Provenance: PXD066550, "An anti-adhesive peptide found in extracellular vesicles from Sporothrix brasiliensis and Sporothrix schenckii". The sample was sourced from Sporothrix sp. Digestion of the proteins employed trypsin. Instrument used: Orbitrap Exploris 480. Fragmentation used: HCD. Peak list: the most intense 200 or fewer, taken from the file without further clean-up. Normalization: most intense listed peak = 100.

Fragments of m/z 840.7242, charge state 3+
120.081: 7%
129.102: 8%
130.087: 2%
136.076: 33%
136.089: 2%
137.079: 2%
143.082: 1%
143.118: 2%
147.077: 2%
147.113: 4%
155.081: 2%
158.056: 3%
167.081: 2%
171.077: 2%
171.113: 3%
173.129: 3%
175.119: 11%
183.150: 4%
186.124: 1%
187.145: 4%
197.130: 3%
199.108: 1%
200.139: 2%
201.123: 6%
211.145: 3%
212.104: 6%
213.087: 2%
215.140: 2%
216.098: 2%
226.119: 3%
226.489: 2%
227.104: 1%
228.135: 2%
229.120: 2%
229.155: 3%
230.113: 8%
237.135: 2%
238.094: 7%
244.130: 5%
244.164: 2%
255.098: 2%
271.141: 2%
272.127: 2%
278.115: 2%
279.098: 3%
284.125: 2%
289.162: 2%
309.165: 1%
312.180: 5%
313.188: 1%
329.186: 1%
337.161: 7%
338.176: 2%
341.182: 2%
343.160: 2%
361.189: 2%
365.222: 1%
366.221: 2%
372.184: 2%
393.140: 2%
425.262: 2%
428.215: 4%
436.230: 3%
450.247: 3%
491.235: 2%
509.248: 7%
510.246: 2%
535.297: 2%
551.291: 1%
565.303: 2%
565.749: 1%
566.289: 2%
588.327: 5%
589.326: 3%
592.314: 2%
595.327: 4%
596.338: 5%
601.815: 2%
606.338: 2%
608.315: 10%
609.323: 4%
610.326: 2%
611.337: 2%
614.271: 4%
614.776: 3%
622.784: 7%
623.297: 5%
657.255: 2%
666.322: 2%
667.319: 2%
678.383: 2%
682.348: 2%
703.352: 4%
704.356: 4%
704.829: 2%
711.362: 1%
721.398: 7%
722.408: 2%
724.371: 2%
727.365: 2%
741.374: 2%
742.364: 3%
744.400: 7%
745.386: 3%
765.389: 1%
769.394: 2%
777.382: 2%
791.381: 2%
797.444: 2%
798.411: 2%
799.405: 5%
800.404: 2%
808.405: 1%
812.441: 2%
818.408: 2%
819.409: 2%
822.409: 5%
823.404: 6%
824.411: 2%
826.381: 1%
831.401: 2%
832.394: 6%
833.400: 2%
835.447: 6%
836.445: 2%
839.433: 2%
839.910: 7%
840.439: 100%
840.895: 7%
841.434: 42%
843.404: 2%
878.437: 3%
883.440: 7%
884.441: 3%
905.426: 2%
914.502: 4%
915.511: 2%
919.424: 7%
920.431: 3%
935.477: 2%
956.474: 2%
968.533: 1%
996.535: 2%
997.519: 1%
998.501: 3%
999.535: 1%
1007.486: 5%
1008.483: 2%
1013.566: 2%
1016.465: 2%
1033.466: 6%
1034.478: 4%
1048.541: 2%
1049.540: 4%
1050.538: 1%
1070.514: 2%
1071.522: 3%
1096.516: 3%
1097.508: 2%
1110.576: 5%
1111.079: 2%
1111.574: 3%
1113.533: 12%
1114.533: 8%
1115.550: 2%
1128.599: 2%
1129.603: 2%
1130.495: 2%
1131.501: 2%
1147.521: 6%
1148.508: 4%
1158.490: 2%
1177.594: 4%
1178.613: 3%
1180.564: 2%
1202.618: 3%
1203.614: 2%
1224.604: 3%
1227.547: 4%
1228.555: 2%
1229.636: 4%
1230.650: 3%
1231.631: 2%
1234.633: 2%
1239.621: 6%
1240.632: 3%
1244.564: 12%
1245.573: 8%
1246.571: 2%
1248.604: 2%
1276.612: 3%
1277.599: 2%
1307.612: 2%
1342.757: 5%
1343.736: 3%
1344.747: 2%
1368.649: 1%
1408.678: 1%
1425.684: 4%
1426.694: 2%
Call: (carb)-NITHVINYDYPNNSEDYIHR [80%] / none of these [20%]
Precursor neutral mass: 2519.151 Da
Peak labels: 175.119 y1, 312.180 y2, 425.262 y3, 588.327 y4, 703.352 y5, 832.394 y6, 919.424 y7, 1033.466 y8, 1147.521 y9, 1244.564 y10, 622.784 y10²⁺, 158.056 b1, 271.141 b2, 372.184 b3, 509.248 b4, 608.315 b5, 721.398 b6, 835.447 b7, 998.501 b8, 1113.533 b9, 1130.495 y9-NH3, 565.749 y9-NH3²⁺, 1227.547 y10-NH3, 614.271 y10-NH3²⁺, 491.235 b4-H2O, 818.408 b7-NH3, 1096.516 b9-NH3, 393.140 internal NYD, 136.076 imm(Y), 137.079 imm(Y)+i, 510.246 b4+i, 589.326 y4+i, 609.323 b5+i, 610.326 b5+2i, 614.776 y10-NH3²⁺+i, 722.408 b6+i, 819.409 b7-NH3+i, 833.400 y6+i, 836.445 b7+i, 920.431 y7+i, 1034.478 y8+i, 1114.533 b9+i, 1131.501 y9-NH3+i, 1228.555 y10-NH3+i, 1245.573 y10+i, 1246.571 y10+2i